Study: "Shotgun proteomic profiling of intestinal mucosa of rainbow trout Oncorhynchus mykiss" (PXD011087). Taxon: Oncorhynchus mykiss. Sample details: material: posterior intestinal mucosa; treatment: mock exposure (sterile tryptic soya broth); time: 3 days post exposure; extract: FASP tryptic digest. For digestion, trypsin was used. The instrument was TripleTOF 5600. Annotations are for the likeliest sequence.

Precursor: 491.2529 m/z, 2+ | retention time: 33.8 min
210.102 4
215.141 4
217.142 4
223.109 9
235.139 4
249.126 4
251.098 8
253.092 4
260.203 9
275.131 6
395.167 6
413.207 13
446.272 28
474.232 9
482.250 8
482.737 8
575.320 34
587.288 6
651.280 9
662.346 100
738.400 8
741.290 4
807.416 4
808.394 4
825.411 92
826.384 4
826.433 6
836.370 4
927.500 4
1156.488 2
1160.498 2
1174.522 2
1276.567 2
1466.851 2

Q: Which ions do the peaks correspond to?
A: y7^2+ (413.207) | y4 (446.272) | prec-H2O^2+ (482.250) | prec-NH3^2+ (482.737) | y5 (575.320) | y6 (662.346) | y7 (825.411)

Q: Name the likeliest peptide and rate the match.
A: GVYSEASLR [secure, 99%]